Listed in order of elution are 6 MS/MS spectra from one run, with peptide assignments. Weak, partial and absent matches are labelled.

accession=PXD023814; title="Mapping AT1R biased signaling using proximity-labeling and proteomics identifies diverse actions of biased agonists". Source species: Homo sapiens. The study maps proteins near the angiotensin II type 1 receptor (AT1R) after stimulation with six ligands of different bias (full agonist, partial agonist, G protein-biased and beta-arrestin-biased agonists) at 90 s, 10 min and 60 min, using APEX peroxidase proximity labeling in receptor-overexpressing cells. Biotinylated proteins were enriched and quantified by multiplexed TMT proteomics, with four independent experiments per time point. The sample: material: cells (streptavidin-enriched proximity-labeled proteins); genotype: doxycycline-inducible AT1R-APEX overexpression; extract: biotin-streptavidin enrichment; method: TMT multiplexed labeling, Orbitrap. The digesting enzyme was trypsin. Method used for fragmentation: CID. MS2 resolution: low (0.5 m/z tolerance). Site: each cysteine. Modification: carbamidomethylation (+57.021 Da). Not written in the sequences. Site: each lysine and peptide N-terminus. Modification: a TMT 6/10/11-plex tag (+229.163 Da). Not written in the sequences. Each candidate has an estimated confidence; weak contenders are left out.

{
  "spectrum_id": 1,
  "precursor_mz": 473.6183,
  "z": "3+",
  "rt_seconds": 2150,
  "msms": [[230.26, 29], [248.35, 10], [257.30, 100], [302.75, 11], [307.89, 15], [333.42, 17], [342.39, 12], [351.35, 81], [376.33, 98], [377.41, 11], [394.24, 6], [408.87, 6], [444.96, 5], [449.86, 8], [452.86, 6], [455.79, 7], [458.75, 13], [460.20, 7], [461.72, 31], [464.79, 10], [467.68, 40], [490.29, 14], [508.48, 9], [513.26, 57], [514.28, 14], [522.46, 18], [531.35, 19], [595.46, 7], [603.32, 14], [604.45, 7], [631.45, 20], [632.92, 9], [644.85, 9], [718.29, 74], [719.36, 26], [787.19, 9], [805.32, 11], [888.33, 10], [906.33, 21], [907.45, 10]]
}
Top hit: LFLDSTHK
Match confidence: confident
Assignments:
y2++: 257.30
y3++: 307.89
y4++: 351.35
y1: 376.33
y1 isotope: 377.41
b5-H2O++: 394.24
y5++: 408.87
b6-H2O++: 444.96
precursor-H2O+++: 467.68
b2: 490.29
y2: 513.26
y2 isotope: 514.28
b7++: 522.46
b3: 603.32
b3 isotope: 604.45
b4: 718.29
b4 isotope: 719.36
b5: 805.32
b6-H2O: 888.33
b6: 906.33
b6 isotope: 907.45

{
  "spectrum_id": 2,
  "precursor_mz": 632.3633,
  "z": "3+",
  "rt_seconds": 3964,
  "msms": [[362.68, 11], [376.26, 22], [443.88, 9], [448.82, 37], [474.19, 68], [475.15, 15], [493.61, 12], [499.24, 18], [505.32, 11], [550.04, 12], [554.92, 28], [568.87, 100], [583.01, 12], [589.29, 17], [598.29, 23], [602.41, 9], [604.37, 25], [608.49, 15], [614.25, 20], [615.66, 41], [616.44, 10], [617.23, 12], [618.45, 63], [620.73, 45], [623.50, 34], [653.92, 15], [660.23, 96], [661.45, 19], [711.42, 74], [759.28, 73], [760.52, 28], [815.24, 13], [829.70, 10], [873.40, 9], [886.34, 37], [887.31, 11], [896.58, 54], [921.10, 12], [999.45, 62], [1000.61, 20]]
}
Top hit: LGVVCGALHVADVSLR
Match confidence: confident
Assignments:
y8++: 448.82
y4: 474.19
y4 isotope: 475.15
b3: 499.24
y9++: 505.32
b9++: 568.87
y5: 589.29
b4: 598.29
b10++: 618.45
b11++: 653.92
y6: 660.23
b12++: 711.42
y7: 759.28
b6: 815.24
b7: 886.34
b7 isotope: 887.31
b8: 999.45
b8 isotope: 1000.61

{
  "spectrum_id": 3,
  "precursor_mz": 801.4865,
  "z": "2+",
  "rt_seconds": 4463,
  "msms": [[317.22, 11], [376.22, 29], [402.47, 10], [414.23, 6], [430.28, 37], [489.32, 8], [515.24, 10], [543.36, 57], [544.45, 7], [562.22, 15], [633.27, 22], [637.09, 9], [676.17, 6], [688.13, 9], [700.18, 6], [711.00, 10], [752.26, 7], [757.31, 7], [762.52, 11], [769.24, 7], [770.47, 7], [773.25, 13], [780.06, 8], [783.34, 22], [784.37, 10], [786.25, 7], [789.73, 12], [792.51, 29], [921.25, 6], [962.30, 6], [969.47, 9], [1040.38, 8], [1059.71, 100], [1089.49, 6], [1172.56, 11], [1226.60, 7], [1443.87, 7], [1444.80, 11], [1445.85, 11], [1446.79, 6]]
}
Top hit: SLLPSLEAWK
Match confidence: confident
Assignments:
b1: 317.22
y1: 376.22
a2: 402.47
b2: 430.28
a3: 515.24
b3: 543.36
b3 isotope: 544.45
y2: 562.22
y3: 633.27
y4: 762.52
precursor-H2O++: 792.51
b7: 969.47
b8: 1040.38
y7: 1059.71
y8: 1172.56
b9: 1226.60

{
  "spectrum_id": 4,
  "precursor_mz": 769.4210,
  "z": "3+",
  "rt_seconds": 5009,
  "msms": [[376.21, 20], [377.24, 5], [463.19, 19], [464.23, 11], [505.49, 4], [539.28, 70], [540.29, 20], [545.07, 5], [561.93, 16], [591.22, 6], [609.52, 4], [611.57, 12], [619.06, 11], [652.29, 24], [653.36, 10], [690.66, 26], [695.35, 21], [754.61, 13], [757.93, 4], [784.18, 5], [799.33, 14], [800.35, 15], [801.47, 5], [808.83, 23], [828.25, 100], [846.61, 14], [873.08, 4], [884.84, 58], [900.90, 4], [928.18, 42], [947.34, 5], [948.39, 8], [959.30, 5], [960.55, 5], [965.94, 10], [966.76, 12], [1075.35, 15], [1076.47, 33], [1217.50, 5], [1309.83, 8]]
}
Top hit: PGVFTDIEQYQFIYK
Match confidence: confident
Assignments:
y1: 376.21
y1 isotope: 377.24
y2: 539.28
y2 isotope: 540.29
b8++: 545.07
y3: 652.29
y3 isotope: 653.36
b10++: 690.66
b11++: 754.61
y4: 799.33
b12++: 828.25
b6: 846.61
b13++: 884.84
b7: 959.30
b14++: 965.94

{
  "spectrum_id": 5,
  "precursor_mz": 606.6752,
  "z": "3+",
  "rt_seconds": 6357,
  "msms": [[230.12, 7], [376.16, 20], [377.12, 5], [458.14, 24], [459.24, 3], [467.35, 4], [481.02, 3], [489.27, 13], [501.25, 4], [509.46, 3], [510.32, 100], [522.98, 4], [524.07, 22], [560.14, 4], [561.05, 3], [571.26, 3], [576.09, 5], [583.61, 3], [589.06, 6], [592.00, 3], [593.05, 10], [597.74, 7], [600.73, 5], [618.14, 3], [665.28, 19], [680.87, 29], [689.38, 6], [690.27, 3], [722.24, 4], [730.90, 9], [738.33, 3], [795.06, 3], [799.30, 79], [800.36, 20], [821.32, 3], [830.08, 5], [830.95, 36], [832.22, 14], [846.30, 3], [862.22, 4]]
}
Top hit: LDILDMFTEIK with a sodium ion in place of a proton (+21.982 Da) (unlocalised)
Match confidence: probable
Assignments:
y1: 376.16
y1 isotope: 377.12
b2: 458.14
b2 isotope: 459.24
y2: 489.27
b3: 571.26
b9++: 665.28
y9++: 680.87
y10++: 738.33
b5: 821.32

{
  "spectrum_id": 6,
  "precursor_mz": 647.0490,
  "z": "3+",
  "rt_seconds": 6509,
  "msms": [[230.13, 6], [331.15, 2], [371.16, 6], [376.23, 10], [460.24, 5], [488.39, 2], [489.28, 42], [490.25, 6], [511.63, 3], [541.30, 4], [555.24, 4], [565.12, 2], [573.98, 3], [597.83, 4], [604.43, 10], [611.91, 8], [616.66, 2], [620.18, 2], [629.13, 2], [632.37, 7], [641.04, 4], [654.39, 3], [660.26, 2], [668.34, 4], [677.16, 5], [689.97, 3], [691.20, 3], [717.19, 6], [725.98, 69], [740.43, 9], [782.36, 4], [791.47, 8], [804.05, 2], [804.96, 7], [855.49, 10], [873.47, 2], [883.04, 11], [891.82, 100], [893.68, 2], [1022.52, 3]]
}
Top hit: no confident match